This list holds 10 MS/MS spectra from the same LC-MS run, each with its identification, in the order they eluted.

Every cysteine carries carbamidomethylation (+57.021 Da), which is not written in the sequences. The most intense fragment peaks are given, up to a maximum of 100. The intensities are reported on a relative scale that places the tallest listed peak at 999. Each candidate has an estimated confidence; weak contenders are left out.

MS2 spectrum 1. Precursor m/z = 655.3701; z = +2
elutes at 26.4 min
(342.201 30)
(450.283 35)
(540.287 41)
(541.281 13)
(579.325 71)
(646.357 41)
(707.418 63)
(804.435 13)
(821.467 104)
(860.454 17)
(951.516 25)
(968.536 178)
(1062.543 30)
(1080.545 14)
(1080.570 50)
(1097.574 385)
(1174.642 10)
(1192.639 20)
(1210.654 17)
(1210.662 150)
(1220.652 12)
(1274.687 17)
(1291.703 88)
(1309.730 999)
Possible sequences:
  VIEFNKEFKR, probability 99%
Calculated monoisotopic mass: 1308.7190 Da
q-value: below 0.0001
Protein match: Small ribosomal subunit protein bS1 (D1631_12990, A0A3M7L991)
Neutral mass: 1308.726 Da
Fragment assignments:
- b3, 342.20
- y3, 450.28
- y8-H2O(2+), 540.29
- y4, 579.33
- parent-H2O(2+), 646.36
- y5, 707.42
- y6-NH3, 804.44
- y6, 821.47
- b7, 860.45
- y7-NH3, 951.52
- y7, 968.54
- y8-NH3, 1080.55
- y8, 1097.57
- y9-H2O, 1192.64
- y9, 1210.65
- parent, 1309.73

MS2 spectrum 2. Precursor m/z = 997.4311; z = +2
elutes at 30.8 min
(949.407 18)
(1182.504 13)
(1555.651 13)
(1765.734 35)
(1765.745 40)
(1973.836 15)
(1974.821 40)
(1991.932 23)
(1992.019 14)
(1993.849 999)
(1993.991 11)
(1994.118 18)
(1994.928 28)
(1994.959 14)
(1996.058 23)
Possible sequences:
  LDYYEQHSNFEEYEK, probability 90%
Calculated monoisotopic mass: 1992.8378 Da
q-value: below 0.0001
Protein match: DUF255 domain-containing protein (D1632_07470, A0A3M7L9K7)
Neutral mass: 1992.848 Da
Fragment assignments:
- b7, 949.41
- y9, 1182.50
- b12, 1555.65
- y13, 1765.73
- parent, 1993.85

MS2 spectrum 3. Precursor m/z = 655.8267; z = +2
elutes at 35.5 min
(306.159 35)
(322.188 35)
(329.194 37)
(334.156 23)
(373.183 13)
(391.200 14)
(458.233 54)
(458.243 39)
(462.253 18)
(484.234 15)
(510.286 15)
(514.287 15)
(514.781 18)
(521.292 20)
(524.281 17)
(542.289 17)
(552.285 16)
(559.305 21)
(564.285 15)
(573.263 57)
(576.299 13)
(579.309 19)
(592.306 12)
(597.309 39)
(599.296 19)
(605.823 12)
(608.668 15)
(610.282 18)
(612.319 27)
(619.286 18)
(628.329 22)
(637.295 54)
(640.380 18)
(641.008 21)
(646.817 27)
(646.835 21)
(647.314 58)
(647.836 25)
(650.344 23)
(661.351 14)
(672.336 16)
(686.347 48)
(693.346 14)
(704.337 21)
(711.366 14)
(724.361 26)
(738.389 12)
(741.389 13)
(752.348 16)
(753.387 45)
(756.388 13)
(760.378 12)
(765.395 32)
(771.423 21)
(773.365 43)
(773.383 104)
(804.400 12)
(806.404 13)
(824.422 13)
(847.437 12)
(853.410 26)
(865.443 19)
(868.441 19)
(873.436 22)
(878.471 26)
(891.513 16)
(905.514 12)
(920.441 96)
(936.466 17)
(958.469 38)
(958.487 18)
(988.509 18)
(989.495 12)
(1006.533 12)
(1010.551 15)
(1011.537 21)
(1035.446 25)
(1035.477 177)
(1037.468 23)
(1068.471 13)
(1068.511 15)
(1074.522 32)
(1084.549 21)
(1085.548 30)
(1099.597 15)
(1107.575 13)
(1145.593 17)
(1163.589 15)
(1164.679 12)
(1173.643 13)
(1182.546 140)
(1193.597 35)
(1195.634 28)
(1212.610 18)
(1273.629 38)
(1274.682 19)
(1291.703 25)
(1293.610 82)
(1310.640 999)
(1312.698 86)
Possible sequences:
  KFDFSIDEGPR, probability 99%
Calculated monoisotopic mass: 1309.6303 Da
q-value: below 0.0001
Protein match: acetyl-CoA C-acyltransferase (D1632_10435, A0A3M7LB88)
Neutral mass: 1309.639 Da
Fragment assignments:
- y3, 329.19
- b3-H2O, 373.18
- b3, 391.20
- y4, 458.23
- y5, 573.26
- parent-H2O(2+), 646.82
- parent-NH3(2+), 647.31
- y6, 686.35
- b6, 738.39
- y7, 773.38
- b7, 853.41
- y8, 920.44
- y9, 1035.48
- y10, 1182.55
- parent, 1310.64

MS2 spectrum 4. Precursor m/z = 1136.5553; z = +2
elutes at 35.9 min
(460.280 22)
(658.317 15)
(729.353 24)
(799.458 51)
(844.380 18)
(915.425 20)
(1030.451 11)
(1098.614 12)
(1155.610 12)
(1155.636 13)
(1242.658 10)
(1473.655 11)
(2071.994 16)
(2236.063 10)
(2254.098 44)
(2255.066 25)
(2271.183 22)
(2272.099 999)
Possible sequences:
  ISGGGASQADADSGPTTPEIEALK, probability 90%
Calculated monoisotopic mass: 2271.0866 Da
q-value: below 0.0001
Protein match: Tetratricopeptide repeat protein (D1632_17585, A0A3M7L824)
Neutral mass: 2271.096 Da
Fragment assignments:
- y4, 460.28
- b8, 658.32
- b9, 729.35
- y7, 799.46
- b10, 844.38
- b11, 915.43
- b12, 1030.45
- y10, 1098.61
- y11, 1155.64
- y12, 1242.66
- b17, 1473.66
- y22, 2071.99
- parent, 2272.10

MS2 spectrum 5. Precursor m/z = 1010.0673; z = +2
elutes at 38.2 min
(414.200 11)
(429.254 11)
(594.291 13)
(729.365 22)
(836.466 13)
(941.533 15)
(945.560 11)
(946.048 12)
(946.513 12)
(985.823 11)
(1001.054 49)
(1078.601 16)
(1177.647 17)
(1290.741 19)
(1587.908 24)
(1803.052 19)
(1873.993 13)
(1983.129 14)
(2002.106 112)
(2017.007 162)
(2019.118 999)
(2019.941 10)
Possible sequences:
  ESKSPTVLVELGYINNKK, probability 90%
Calculated monoisotopic mass: 2018.1048 Da
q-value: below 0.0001
Protein match: N-acetylmuramoyl-L-alanine amidase (D1632_06280, A0A3M7LB26)
Neutral mass: 2018.120 Da
Fragment assignments:
- b4-H2O, 414.20
- b7, 729.37
- y7, 836.47
- b9, 941.53
- parent-H2O(2+), 1001.05
- y9, 1078.60
- y10, 1177.65
- y11, 1290.74
- y14, 1587.91
- y16, 1803.05
- parent, 2019.12

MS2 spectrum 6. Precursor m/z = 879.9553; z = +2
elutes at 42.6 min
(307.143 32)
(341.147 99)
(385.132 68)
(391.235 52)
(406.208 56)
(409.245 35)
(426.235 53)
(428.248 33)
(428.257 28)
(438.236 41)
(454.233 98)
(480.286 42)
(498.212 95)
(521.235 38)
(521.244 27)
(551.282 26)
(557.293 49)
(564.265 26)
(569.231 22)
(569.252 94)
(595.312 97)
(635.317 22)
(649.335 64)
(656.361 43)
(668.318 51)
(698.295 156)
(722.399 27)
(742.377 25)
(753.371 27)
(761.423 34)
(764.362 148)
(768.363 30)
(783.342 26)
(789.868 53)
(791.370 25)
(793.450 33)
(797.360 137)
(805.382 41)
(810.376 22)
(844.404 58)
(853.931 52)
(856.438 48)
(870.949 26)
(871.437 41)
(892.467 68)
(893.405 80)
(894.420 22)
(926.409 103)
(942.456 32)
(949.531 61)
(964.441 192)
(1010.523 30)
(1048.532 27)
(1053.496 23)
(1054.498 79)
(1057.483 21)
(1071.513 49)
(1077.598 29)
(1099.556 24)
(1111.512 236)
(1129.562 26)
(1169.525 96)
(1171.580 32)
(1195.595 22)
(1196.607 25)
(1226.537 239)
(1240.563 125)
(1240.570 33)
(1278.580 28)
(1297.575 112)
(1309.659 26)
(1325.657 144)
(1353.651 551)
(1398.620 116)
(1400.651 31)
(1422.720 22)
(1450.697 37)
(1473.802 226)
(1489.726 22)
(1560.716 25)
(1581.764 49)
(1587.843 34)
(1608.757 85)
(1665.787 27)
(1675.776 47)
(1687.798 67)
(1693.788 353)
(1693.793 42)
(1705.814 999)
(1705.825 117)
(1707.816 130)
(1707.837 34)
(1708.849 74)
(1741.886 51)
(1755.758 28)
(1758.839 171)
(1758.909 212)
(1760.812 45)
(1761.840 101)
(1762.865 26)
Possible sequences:
  NGNPADLQGVELIYQK, probability 90%
Calculated monoisotopic mass: 1757.8948 Da
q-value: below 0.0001
Protein match: Protein GrpE (grpE, A0A3M7L9C8)
Neutral mass: 1757.896 Da
Fragment assignments:
- y3, 438.24
- b6, 569.23
- y6, 793.45
- b8, 810.38
- parent-H2O(2+), 870.95
- parent-NH3(2+), 871.44
- y8, 949.53
- y9, 1077.60
- y13, 1473.80
- y14, 1587.84
- parent, 1758.91
Probable second peptide in the scan: SHCIAEVEKDAIPENLPPLTADFAEDKDVCK [z=4] - y2 307.14, b3 385.13, b4 498.21, y4 521.24, b5 569.25, y5 649.34, b6 698.30, y6 764.36, b7 797.36, y7 893.41, b8 926.41, y8 964.44, b9 1054.50, y9 1111.51, b10 1169.53, y10 1226.54, b11 1240.57, y11 1297.58, b12 1353.65, y12 1398.62, b13 1450.70, y14 1608.76, b15 1693.79, y15 1705.81

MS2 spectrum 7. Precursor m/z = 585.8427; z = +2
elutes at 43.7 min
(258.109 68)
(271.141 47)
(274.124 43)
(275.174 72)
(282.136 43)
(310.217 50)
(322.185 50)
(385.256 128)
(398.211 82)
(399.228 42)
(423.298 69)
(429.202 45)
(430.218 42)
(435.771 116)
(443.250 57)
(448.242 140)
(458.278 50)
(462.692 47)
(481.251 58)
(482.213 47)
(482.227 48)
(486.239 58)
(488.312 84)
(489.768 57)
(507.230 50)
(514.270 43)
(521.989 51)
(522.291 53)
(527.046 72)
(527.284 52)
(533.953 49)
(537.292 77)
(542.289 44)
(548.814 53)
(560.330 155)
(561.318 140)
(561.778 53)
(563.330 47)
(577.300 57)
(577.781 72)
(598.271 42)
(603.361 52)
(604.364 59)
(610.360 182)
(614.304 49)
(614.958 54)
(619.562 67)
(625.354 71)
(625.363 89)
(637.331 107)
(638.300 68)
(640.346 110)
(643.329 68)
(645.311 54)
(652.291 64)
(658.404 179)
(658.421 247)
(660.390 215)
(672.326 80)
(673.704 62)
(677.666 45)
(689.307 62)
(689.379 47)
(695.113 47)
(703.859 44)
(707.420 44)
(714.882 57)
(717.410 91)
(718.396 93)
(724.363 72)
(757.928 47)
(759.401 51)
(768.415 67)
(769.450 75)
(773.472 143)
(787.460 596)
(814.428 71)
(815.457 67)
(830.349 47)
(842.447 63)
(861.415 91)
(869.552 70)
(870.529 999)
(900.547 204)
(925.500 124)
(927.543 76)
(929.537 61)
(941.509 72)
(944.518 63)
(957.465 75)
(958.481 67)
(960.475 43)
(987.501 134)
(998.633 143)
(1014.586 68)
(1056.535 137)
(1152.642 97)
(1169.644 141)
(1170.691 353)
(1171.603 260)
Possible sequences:
  GVNIEGIEIVK, probability 99%
Calculated monoisotopic mass: 1169.6656 Da
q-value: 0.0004
Neutral mass: 1169.671 Da
Fragment assignments:
- b3, 271.14
- y4, 488.31
- y10-NH3(2+), 548.81
- y6, 658.42
- y7-H2O, 769.45
- y7, 787.46
- y8, 900.55
- b9, 925.50
- y9, 1014.59

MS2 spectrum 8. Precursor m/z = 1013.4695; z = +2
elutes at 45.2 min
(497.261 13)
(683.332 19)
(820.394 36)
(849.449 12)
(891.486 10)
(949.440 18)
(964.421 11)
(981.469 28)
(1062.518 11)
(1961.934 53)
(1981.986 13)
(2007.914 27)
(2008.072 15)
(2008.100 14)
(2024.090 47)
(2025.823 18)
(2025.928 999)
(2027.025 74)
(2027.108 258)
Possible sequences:
  [Gln->pyro-Glu]-QFM[Oxidation]TSEQLLEHWQGHR, probability 90%
Calculated monoisotopic mass: 2024.9163 Da
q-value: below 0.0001
Protein match: Damage-inducible protein DinB (D1632_06835, A0A3M7LCU8)
Neutral mass: 2024.924 Da
Fragment assignments:
- y4, 497.26
- y5, 683.33
- y6, 820.39
- y7, 949.44
- b8, 964.42
- parent-CH4SO(2+), 981.47
- y8, 1062.52
- parent, 2025.93

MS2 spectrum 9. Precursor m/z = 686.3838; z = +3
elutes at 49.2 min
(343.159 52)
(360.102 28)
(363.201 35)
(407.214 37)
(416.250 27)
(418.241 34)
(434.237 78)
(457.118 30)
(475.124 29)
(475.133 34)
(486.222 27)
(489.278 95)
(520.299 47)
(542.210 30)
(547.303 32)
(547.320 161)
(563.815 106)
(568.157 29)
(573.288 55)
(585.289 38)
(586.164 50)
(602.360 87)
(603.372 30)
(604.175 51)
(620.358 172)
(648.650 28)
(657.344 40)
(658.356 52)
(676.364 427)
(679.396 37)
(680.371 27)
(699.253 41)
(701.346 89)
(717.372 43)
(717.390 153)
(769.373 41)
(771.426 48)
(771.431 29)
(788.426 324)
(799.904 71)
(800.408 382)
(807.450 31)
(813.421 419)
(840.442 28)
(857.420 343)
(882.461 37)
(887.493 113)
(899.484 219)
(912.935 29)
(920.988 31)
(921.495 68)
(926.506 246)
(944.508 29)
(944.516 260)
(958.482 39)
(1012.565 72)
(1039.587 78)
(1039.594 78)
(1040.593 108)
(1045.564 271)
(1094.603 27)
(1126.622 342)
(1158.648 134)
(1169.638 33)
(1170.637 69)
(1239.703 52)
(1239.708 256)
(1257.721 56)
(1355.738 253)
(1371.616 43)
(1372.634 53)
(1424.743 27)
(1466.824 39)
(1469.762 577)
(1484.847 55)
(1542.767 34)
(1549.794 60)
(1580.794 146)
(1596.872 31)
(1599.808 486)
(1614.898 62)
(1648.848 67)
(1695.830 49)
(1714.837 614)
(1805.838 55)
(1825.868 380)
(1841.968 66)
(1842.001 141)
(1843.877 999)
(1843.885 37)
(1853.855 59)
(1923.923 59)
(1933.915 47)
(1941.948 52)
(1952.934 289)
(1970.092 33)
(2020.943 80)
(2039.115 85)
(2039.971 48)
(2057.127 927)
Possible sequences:
  SKDIEQVVITGVADIAKDR, probability 99%
Calculated monoisotopic mass: 2056.1164 Da
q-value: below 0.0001
Neutral mass: 2056.130 Da
Fragment assignments:
- int. GVAD, 343.16
- y3, 418.24
- int. DIEQ, 486.22
- y4, 489.28
- b5, 573.29
- y5, 602.36
- y12-H2O(2+), 620.36
- parent-H2O(3+), 680.37
- b6, 701.35
- y6, 717.39
- y7, 788.43
- b7, 800.41
- y15(2+), 807.45
- b8-NH3, 882.46
- y8, 887.49
- b8, 899.48
- y17(2+), 921.50
- y9-H2O, 926.51
- y9, 944.52
- b9, 1012.57
- y10, 1045.56
- y11, 1158.65
- b11, 1170.64
- y12-H2O, 1239.70
- y12, 1257.72
- y14-H2O, 1466.82
- y14, 1484.85
- y15-NH3, 1596.87
- y17, 1842.00
- y18, 1970.09
- parent, 2057.13

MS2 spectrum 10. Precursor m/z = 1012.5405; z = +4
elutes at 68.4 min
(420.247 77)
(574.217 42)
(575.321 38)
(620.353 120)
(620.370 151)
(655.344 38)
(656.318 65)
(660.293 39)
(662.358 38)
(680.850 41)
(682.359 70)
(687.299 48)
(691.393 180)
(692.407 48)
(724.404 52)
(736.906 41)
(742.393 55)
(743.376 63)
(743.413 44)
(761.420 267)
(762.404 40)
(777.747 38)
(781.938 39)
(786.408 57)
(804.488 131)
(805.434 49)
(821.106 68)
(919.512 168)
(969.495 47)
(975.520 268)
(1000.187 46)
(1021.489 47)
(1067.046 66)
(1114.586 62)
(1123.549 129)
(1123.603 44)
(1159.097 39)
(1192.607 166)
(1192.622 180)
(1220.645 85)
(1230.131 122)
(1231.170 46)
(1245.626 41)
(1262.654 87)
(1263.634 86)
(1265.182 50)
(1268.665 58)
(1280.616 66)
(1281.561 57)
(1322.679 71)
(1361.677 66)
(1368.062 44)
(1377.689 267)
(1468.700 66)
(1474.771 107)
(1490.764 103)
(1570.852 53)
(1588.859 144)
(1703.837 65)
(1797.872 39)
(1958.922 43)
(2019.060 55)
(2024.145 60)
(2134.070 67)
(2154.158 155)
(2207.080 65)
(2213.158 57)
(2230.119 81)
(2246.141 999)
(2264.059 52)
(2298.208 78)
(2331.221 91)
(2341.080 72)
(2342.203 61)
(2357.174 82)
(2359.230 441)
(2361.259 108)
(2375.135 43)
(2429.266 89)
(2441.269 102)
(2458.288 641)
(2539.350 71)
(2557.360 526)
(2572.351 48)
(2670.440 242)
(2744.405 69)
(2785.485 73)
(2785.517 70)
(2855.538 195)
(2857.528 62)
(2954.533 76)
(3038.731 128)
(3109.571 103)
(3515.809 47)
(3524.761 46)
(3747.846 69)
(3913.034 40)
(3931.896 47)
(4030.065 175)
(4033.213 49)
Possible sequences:
  VKFEASVPLFEDILAKDDNNIVVLNADTGDIASISSVK, probability 90%
Calculated monoisotopic mass: 4046.1100 Da
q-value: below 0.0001
Protein match: YceI family protein (D1632_17145, A0A3M7L994)
Neutral mass: 4046.133 Da
Fragment assignments:
- y4, 420.25
- b5, 575.32
- y6, 620.35
- b6, 662.36
- y7, 691.39
- b7-H2O, 743.41
- b7, 761.42
- b14-NH3(2+), 786.41
- y8, 804.49
- y9, 919.51
- b20-H2O(2+), 1114.59
- y12, 1192.61
- b22-H2O(2+), 1220.65
- y24(2+), 1230.13
- y13-H2O, 1245.63
- y13, 1263.63
- y14, 1377.69
- y15, 1490.76
- b14-H2O, 1570.85
- b14, 1588.86
- b20, 2246.14
- a21, 2331.22
- b21-NH3, 2342.20
- b21, 2359.23
- b22-NH3, 2441.27
- b22, 2458.29
- b23-H2O, 2539.35
- b23, 2557.36
- y25, 2572.35
- b24, 2670.44
- b26, 2855.54

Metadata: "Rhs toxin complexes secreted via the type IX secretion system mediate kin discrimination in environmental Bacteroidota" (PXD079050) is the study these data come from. The sample material stems from Chryseobacterium nematophagum. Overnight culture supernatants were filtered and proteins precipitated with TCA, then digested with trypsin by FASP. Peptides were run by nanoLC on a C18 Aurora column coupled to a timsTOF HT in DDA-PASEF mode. Experimental condition: material: culture supernatant (secreted proteins); time: overnight culture; extract: TCA precipitation. Proteins were proteolysed with trypsin. Mass spectrometer used: timsTOF HT.